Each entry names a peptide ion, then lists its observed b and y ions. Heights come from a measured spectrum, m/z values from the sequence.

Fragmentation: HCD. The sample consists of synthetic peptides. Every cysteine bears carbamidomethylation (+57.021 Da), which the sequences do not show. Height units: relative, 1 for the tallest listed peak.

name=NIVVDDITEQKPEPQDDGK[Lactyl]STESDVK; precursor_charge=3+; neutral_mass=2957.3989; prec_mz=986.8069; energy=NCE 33
mz	int	annotation
147.11	0.13	y1
228.13	1.00	b2
246.18	0.20	y2
327.20	0.72	b3
361.21	0.10	y3
448.24	0.11	y4
577.28	0.09	y5
678.33	0.12	y6
765.36	0.09	y7
916.43	0.19	y16²⁺
1022.50	0.33	y9
1137.53	0.10	y10
1152.05	0.10	y20²⁺
1477.67	0.29	y13
1703.76	0.35	y15

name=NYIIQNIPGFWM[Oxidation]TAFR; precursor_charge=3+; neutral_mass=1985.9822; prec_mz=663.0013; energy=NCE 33
mz	int	annotation
175.12	0.22	y1
278.11	0.45	b2
322.19	0.10	y2
391.20	0.91	b3
393.22	0.09	y3
494.27	0.21	y4
504.28	0.23	b4
564.77	0.44	y9²⁺
632.34	0.08	b5
641.31	0.15	y5
827.39	0.28	y6
859.47	0.06	b7
1031.48	0.20	y8
1128.53	1.00	y9

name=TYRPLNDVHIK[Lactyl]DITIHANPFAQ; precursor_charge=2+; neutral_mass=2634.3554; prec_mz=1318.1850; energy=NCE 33
mz	int	annotation
147.08	0.10	y1
218.11	0.11	y2
421.22	0.35	b3
462.23	0.51	y4
576.28	0.25	y5
705.38	0.26	b11²⁺
762.89	0.69	b12²⁺
784.37	0.29	y7
819.44	0.28	b13²⁺
860.43	1.00	b7
869.96	0.38	b14²⁺
926.50	0.15	b15²⁺
959.49	0.16	b8
995.03	0.29	b16²⁺
1030.55	0.48	b17²⁺
1087.57	0.94	b18²⁺
1096.55	0.38	b9
1209.63	0.53	b20²⁺
1209.64	0.53	b10
1245.15	0.38	b21²⁺
1409.75	0.18	b11
1524.78	0.70	b12
1637.86	0.15	b13
1852.00	0.29	b15